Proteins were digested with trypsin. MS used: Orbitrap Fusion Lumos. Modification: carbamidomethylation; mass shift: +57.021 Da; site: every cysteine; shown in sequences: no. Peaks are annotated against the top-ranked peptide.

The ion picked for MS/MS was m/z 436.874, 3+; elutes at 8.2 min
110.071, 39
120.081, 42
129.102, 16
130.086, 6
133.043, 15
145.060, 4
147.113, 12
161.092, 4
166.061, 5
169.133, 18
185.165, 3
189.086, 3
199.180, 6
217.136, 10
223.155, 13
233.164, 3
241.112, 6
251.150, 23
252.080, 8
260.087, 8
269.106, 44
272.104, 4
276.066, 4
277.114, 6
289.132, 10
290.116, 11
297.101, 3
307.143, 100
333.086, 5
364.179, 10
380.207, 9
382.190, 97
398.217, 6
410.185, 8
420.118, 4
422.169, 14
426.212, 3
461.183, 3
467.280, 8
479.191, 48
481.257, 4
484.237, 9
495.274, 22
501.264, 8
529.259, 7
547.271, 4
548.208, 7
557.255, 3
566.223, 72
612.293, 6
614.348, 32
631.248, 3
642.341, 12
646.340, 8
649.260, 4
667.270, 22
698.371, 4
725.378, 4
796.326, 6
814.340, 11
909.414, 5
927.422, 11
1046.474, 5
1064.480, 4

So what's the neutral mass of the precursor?
M = (m/z − 1.00728) × 3 = 1307.600 Da.

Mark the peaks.
147.113 is y1+ +K, 307.143 is y2+ +C, 422.169 is y3+ +D, 479.191 is y4+ +G, 566.223 is y5+ +S, 667.270 is y6+ +T, 814.340 is y7+ +F, 927.422 is y8+ +L, 1064.480 is y9+ +H, 382.190 is b3+ +LMH, 495.274 is b4+ +L, 642.341 is b5+ +F, 129.102 is y1-H2O+, 130.086 is y1-NH3+, 289.132 is y2-H2O+, 290.116 is y2-NH3+, 461.183 is y4-H2O+, 548.208 is y5-H2O+, 649.260 is y6-H2O+, 796.326 is y7-H2O+, 909.414 is y8-H2O+, 1046.474 is y9-H2O+, 364.179 is b3-H2O+, 725.378 is b6-H2O+, 217.136 is a2+, 467.280 is a4+, 614.348 is a5+, 145.060 is internal SG, 161.092 is internal TS-CO, 189.086 is internal TS, 223.155 is internal HL-CO, 241.112 is internal MH-CO, 251.150 is internal HL, 260.087 is internal SGD, 269.106 is internal MH, 276.066 is internal DC, 333.086 is internal GDC, 398.217 is internal HLF, 420.118 is internal SGDC, 529.259 is internal MHLF, 110.071 is Imm-H, 120.081 is Imm-F, 133.043 is Imm-C(cam)

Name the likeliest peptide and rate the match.
LMHLFTSGDCK
Confidence in the match: 99%

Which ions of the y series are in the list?
y1, y2, y3, y4, y5, y6, y7, y8 and y9.

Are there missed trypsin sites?
None were missed.